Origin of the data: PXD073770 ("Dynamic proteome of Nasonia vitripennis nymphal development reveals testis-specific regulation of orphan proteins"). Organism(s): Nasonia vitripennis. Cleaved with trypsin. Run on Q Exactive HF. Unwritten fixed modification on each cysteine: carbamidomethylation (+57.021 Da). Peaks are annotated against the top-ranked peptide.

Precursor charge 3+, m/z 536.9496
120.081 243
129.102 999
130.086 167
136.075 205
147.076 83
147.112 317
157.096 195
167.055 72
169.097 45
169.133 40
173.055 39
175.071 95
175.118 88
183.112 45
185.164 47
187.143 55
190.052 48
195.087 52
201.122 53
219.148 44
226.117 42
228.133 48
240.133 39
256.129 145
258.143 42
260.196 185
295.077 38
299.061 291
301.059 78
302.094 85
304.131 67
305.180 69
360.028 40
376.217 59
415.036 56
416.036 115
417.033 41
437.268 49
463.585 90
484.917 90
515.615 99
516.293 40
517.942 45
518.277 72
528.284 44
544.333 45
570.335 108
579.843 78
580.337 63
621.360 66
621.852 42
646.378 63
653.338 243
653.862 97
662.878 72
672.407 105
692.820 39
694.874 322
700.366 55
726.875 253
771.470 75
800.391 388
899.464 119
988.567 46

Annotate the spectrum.
147.11 y1 | 260.20 y2 | 518.28 y4 | 646.38 y5 | 437.27 y7^2 | 988.57 y8 | 579.84 y10^2 | 726.88 y12^2 | 484.92 y12^3 | 517.94 y13^3 | 157.10 b2 | 304.13 b3 | 130.09 y1-NH3 | 694.87 y12-CH4SO^2 | 240.13 b3-CH4SO | 800.39 b8-CH4SO | 899.46 b9-CH4SO | 129.10 a2 | 515.62 parent-CH4SO^3

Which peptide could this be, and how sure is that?
GVM[+15.9949]M[+15.9949]AVDKVKEELK (confidence 0.99)